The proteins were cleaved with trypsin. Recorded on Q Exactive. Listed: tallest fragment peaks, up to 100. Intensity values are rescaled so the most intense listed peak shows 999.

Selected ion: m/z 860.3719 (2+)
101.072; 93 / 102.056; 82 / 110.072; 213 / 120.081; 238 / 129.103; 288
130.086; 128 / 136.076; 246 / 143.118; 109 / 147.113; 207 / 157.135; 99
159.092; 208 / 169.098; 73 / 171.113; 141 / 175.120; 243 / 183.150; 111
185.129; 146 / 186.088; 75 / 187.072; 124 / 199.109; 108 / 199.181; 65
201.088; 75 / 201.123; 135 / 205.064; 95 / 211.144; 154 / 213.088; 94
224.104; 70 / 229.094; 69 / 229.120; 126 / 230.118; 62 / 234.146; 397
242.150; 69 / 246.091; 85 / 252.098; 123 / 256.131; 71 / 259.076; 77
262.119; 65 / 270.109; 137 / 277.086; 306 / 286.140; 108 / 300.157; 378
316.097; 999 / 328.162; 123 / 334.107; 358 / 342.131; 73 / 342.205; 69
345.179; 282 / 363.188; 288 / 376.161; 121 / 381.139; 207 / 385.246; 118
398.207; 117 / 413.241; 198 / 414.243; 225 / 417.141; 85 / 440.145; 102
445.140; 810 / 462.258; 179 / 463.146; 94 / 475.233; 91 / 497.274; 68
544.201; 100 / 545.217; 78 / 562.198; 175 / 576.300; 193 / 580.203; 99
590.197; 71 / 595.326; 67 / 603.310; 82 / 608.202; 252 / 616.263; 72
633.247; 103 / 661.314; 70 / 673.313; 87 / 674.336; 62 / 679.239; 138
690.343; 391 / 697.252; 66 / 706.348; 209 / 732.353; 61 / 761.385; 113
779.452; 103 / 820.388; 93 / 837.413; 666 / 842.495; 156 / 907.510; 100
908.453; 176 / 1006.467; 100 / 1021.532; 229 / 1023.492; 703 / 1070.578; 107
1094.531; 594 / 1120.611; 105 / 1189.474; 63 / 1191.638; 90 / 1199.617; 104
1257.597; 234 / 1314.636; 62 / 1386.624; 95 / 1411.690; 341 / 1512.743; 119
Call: EGM(ox)EYAWFNNVESK (confident)
Mods: oxidation on M3
Monoisotopic mass: 1718.7246 Da
Matched intensity: 58%
Bonds covered: 12 of 13
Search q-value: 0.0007
Precursor neutral mass: 1718.729 Da
Residues the ladder does not order: E1-G2
Fragment annotation:
* 102.056 = a1
* 120.081 = F immonium
* 129.103 = y1-H2O
* 130.086 = y1-NH3
* 136.076 = Y immonium
* 147.113 = y1
* 159.092 = W immonium
* 187.072 = b2
* 201.123 = int VE-CO
* 205.064 = int GM(ox)
* 229.094 = int NN
* 229.120 = int VE
* 234.146 = y2
* 259.076 = int M(ox)E-H2O
* 262.119 = int FN
* 270.109 = b3-CH4SO
* 277.086 = int M(ox)E
* 316.097 = b3-H2O
* 328.162 = int NNV
* 334.107 = b3
* 345.179 = y3-H2O
* 363.188 = y3
* 376.161 = int FNN
* 445.140 = b4-H2O
* 462.258 = y4
* 463.146 = b4
* 475.233 = int FNNV
* 576.300 = y5
* 608.202 = b5-H2O
* 673.313 = y6-NH3
* 679.239 = b6-H2O
* 690.343 = y6
* 697.252 = b6
* 820.388 = y7-NH3
* 837.413 = y7
* 1006.467 = y8-NH3
* 1023.492 = y8
* 1094.531 = y9
* 1257.597 = y10
* 1386.624 = y11